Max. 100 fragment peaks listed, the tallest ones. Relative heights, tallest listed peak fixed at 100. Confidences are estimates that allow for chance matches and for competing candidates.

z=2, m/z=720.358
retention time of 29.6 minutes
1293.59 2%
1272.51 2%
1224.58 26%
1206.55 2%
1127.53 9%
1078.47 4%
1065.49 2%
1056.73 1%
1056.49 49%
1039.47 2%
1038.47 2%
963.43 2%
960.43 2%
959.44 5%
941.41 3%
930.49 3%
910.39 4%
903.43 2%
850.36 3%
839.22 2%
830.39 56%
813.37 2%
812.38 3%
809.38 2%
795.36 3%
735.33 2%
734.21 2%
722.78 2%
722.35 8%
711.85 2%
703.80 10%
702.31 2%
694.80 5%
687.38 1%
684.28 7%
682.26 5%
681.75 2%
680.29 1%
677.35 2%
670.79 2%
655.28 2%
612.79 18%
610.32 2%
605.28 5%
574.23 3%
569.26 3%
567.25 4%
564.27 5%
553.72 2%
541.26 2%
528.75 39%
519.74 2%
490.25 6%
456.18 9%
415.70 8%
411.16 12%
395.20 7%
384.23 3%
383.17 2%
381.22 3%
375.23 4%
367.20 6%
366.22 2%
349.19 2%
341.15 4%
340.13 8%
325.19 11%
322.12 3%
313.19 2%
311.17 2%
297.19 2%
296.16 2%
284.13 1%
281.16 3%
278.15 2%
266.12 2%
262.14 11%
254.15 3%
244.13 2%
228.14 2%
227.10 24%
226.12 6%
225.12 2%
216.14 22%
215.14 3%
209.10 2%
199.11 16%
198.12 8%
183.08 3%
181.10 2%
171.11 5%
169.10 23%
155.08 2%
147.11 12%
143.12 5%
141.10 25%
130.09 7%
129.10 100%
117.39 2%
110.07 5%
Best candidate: SKPAPEPQDDIDK, 0.99
Chemical formula: C61H98N16O24; Explained intensity: 75%; Cleavages seen: 10 of 12; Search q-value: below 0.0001; Protein match: Phm7p (PHM7, A0A1D8PI19); Position in protein: 267-279; Organism: Candida albicans; Neutral mass: 1438.701 Da
Peak labels: 129.10 = y1-H2O, 830.39 = y7, 1056.49 = y9, 528.75 = y9++, 1224.58 = y11, 141.10 = internal PA-CO, 227.10 = internal PE, 169.10 = internal PA, 216.14 = b2, 612.79 = y11++, 199.11 = b2-NH3, 147.11 = y1, 262.14 = y2, 1127.53 = y10, 456.18 = internal PQDD, 198.12 = b2-H2O, 415.70 = y7++, 684.28 = internal PQDDID, 395.20 = internal PAPE, 130.09 = y1-NH3, 490.25 = y4, 367.20 = b4-NH3, 226.12 = internal PQ, 564.27 = y10++, 959.44 = y8, 605.28 = y5, 375.23 = y3, 567.25 = internal PEPQD, 812.38 = y7-H2O, 569.26 = internal PQDDI, 384.23 = b4, 610.32 = b6, 296.16 = b3-NH3, 366.22 = b4-H2O, 297.19 = internal KPA, 1065.49 = b10, 813.37 = y7-NH3, 519.74 = y9-H2O++, 1039.47 = y9-NH3, 244.13 = y2-H2O, 313.19 = b3

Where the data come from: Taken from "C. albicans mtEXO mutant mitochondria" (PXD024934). Taxon: Candida albicans. Recorded for this sample: material: isolated mitochondria; extract: FASP trypsin digest. The sample was digested using trypsin. The fragmentation method was HCD, and the measurements were made on LTQ Orbitrap Elite.